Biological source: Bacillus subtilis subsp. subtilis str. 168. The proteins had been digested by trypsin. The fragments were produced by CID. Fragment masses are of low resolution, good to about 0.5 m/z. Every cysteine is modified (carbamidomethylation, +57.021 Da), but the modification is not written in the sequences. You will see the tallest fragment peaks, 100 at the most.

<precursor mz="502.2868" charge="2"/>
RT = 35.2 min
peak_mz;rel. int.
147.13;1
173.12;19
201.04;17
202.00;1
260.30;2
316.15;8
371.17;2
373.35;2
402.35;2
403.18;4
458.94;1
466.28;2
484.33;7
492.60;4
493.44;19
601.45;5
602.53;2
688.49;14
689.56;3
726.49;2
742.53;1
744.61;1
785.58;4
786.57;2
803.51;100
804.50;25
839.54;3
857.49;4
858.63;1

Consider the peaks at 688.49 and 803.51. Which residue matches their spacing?
They sit 115.02 apart, and that matches aspartate (D) (residue mass 115.03).

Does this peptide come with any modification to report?
No, nothing to report.

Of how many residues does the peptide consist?
Number of residues: 9.

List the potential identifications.
  SLDSVELIK, 99%

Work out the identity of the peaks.
- 147.13: y1
- 260.30: y2
- 373.35: y3
- 601.45: y5
- 688.49: y6
- 803.51: y7
- 402.35: y7++
- 201.04: b2
- 316.15: b3
- 403.18: b4
- 857.49: b8
- 785.58: y7-H2O
- 839.54: b8-H2O
- 173.12: a2
- 493.44: precursor-H2O++
- 602.53: y5 M+1
- 689.56: y6 M+1
- 804.50: y7 M+1
- 858.63: b8 M+1

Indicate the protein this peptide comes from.
General stress protein Ctc (ctc, P14194), residues 41 to 49.